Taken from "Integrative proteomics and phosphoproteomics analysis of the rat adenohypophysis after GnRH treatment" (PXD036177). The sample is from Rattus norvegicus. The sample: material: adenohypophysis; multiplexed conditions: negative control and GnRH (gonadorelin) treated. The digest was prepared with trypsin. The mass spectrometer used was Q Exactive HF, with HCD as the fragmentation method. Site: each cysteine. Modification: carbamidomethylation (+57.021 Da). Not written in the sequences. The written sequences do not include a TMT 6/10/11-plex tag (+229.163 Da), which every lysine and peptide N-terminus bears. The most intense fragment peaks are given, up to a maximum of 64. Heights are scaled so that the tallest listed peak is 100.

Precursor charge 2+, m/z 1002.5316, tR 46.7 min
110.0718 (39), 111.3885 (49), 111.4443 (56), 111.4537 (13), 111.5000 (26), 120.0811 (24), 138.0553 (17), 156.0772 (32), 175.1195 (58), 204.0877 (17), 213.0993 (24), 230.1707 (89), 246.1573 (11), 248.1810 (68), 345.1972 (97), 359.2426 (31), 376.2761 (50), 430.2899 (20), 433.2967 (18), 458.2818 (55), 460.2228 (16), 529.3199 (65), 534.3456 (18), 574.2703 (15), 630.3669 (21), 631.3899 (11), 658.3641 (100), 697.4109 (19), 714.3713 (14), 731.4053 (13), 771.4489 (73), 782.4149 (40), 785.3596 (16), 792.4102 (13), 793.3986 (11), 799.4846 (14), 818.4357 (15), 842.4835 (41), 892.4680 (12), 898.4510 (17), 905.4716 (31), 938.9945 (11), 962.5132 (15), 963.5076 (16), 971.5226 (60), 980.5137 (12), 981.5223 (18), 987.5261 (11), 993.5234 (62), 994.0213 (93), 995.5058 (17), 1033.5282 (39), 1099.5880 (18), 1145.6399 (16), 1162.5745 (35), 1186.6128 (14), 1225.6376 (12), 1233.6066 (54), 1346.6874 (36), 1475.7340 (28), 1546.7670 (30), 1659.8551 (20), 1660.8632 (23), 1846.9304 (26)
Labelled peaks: 175.1195 (y1); 246.1573 (y2); 359.2426 (y3); 630.3669 (y6); 731.4053 (y7); 818.4357 (y8); 905.4716 (y9); 1033.5282 (y10); 1162.5745 (y11); 1233.6066 (y12); 1346.6874 (y13); 1475.7340 (y14); 1546.7670 (y15); 1659.8551 (y16); 345.1972 (b1); 458.2818 (b2); 529.3199 (b3); 658.3641 (b4); 771.4489 (b5); 842.4835 (b6); 971.5226 (b7); 1099.5880 (b8); 1186.6128 (b9); 714.3713 (y7-17); 430.2899 (a2); 993.5234 (precursor-18^2+); 994.0213 (precursor-17^2+); 230.1707 (tag ion); 1660.8632 (y16 isotope)
Peptide: DLAELAEQSSTAAELAR
Confidence: 0.99
Alternative assignments: none close
Mods: only the fixed ones
Calculated mass: 2003.0374 Da
Error: +5.6 ppm
Explained intensity: 61%
Cleavages seen: 14 of 16